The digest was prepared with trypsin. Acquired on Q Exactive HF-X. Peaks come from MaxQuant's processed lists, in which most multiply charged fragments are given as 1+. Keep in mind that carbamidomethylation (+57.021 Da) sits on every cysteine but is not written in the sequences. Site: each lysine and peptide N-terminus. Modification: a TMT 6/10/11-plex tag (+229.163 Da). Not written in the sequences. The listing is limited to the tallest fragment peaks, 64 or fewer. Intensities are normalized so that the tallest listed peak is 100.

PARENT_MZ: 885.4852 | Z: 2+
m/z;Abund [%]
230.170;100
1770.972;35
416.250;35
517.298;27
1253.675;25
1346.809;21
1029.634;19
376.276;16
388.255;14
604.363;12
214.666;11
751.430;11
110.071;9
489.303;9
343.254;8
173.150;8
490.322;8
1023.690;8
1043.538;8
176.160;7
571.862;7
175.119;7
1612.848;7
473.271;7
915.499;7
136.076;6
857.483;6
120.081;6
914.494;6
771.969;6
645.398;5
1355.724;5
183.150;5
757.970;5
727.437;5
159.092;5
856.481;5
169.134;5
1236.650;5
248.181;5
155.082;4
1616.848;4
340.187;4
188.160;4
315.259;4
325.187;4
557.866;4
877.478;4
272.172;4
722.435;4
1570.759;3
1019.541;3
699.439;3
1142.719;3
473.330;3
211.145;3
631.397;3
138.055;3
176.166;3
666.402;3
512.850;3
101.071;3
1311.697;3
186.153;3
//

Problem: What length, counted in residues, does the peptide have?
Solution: 10 residues in total.

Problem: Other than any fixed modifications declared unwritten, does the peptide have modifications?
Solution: No, nothing to report.

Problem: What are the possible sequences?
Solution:
- WTPIEYFNNK | 99%

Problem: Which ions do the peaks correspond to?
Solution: y1+ at 376.276, y2+ at 490.322, y3+ at 604.363, y4+ at 751.430, y5+ at 914.494, y6+ at 1043.538, y8+ at 1253.675, b1+ at 416.250, b2+ at 517.298, b4+ at 727.437, b5+ at 856.481, b6+ at 1019.541, y8-NH3+ at 1236.650, a1+ at 388.255, a2+ at 489.303, a4+ at 699.439, int. PIE at 340.187, imm(F) at 120.081, imm(Y) at 136.076, imm(W) at 159.092, cleaved tag at 230.170, y5+ M+1 at 915.499

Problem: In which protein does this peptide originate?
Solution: Unconventional myosin-Ie (MYO1E, Q12965), residues 435 to 444.

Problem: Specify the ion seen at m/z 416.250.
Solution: Assignment for m/z 416.250: b1+, i.e. the first residue (W), charge 1+.

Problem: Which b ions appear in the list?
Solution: b1, b2, b4, b5 and b6.

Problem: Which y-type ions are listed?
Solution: y1, y2, y3, y4, y5, y6 and y8.